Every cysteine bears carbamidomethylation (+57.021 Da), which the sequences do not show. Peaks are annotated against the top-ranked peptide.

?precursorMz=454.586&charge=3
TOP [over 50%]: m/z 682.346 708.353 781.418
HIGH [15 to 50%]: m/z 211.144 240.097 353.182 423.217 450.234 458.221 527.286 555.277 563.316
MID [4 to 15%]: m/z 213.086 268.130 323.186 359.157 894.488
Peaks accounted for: 682.346 is y5 | 781.418 is y6 +V | 894.488 is y7 +I | 240.097 is b2-H2O | 353.182 is b3-H2O | 450.234 is b4-H2O | 563.316 is b5-H2O | 211.144 is int IP
Top candidate: QEIPIVTDRYK
Match confidence: 0.90
PTMs: none | Molecular formula: C61H100N16O19 | Theoretical neutral mass: 1360.7351 Da | Explained intensity: 63% | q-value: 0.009 | Observed mass: 1360.736 Da | Order not shown by the fragments: Q1-P4, T7-K11

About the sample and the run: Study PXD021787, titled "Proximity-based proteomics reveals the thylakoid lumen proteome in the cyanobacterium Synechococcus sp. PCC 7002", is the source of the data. Organisms in this study: Synechococcus sp. and Picosynechococcus sp. PCC 7002. The sample: strain: PCC 7002; material: cells; medium: A+ medium, 37 °C, continuous light; treatment: biotin-phenol 2.5 mM 30 min then H2O2 10 mM 1 min (APEX2 labelling); extract: streptavidin enrichment of biotinylated proteins, on-bead trypsin digest. The proteins were cleaved with trypsin. Measured on Q Exactive HF-X. Multiply charged fragments may be listed at their singly charged m/z, since the data were charge-deconvoluted.